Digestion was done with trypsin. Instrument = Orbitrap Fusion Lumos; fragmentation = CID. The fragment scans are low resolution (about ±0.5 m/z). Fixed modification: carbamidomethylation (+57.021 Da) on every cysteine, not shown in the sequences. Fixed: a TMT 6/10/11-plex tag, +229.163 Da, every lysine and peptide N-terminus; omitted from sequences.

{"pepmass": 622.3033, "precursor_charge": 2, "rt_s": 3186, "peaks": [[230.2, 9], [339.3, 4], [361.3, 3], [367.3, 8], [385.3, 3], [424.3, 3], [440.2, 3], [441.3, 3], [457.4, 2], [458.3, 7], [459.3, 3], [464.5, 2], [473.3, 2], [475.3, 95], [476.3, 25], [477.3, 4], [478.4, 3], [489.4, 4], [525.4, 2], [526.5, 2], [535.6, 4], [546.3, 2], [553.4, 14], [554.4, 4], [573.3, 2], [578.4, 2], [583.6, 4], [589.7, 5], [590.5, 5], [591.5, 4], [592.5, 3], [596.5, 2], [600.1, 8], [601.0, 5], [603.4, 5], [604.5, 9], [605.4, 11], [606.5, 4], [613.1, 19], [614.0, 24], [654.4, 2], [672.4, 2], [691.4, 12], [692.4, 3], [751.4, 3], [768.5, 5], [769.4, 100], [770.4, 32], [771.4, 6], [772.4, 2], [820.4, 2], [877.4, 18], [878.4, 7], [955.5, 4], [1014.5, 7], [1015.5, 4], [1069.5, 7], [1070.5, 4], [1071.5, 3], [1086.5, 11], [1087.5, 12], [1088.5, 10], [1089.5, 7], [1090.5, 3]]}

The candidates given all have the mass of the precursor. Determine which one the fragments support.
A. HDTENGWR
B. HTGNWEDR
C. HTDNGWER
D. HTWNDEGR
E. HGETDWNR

Answer: E (HGETDWNR).

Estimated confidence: 99%
Ion assignments: 339.3 a1+, 367.3 b1+, 424.3 b2+, 458.3 y3-NH3+, 459.3 y3-NH3+ iso1, 475.3 y3+, 476.3 y3+ iso1, 525.4 a3+, 553.4 b3+, 554.4 b3+ iso1, 573.3 y4-NH3+, 613.1 precursor-H2O++, 654.4 b4+, 691.4 y5+, 692.4 y5+ iso1, 751.4 b5-H2O+, 769.4 b5+, 770.4 b5+ iso1, 820.4 y6+, 877.4 y7+, 878.4 y7+ iso1, 955.5 b6+, 1069.5 b7+, 1070.5 b7+ iso1